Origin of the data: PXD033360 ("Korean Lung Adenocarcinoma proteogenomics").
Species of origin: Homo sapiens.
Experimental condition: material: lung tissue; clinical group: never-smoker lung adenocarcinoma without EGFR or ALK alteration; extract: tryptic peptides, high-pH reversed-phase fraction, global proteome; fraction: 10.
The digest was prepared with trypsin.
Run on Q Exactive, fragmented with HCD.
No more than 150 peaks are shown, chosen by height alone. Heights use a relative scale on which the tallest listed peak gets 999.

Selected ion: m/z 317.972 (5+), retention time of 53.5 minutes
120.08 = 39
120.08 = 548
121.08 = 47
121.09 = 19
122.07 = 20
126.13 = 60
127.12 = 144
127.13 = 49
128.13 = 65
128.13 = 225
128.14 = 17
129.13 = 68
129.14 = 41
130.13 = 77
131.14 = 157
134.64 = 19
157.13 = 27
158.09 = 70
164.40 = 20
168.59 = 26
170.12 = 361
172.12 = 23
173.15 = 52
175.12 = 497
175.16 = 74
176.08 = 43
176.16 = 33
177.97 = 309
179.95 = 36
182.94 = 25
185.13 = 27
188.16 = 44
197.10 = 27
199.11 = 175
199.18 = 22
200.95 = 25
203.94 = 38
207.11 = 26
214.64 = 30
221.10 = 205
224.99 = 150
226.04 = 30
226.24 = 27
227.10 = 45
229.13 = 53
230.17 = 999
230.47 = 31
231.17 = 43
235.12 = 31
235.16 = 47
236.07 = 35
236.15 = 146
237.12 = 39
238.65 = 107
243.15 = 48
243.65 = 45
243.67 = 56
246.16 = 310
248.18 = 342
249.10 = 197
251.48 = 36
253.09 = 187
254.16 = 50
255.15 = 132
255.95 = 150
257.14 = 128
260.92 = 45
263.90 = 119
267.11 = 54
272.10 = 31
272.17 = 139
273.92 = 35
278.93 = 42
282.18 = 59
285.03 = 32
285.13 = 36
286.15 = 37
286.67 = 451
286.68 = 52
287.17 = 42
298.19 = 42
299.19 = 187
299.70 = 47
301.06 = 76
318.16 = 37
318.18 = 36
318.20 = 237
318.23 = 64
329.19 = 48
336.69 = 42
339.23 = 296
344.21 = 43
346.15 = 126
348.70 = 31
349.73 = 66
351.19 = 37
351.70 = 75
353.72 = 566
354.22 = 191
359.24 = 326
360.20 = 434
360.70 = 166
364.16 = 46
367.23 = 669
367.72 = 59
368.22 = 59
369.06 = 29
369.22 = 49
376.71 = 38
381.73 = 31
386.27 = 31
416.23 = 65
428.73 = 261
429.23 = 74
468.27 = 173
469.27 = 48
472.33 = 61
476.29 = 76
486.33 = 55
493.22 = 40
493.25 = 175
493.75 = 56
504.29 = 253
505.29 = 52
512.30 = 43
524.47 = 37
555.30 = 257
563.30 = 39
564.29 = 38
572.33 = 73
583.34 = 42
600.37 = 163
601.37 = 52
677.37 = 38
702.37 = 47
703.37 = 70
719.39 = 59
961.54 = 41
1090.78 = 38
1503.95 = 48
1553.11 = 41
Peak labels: 175.12 = y1, 272.17 = y2, 214.64 = y3^2, 243.15 = y4^2, 572.33 = y5, 286.67 = y5^2, 719.39 = y6, 360.20 = y6^2, 428.73 = y7^2, 286.15 = y7^3, 493.25 = y8^2, 367.23 = b1, 504.29 = b2, 158.09 = y1-NH3, 254.16 = y2-H2O, 255.15 = y2-NH3, 468.27 = y4-NH3, 555.30 = y5-NH3, 702.37 = y6-NH3, 351.19 = y6-H2O^2, 339.23 = a1, 476.29 = a2, 346.15 = internal HPE-H2O, 364.16 = internal HPE, 120.08 = immonium F, 230.17 = whole tag, 126.13 = reporter, 127.12 = reporter, 127.13 = reporter, 128.13 = reporter, 128.13 = reporter, 128.14 = reporter, 129.13 = reporter, 129.14 = reporter, 130.13 = reporter, 131.14 = reporter, 121.08 = immonium F isotope, 231.17 = whole tag isotope, 287.17 = y5^2 isotope, 360.70 = y6^2 isotope, 429.23 = y7^2 isotope, 469.27 = y4-NH3 isotope, 493.75 = y8^2 isotope, 505.29 = b2 isotope
Best match: [+229.1629]-HHPEHFSGRPR
Estimated confidence: 99%
Mods: a TMT 6/10/11-plex tag on the N-terminus | Theoretical neutral mass: 1584.8225 Da | Share of listed intensity explained: 49% | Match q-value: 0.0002 | From protein: Fibronectin (FN1, P02751) | Protein's organism: Homo sapiens | Neutral mass: 1584.824 Da | Order not fixed by the main ion series: none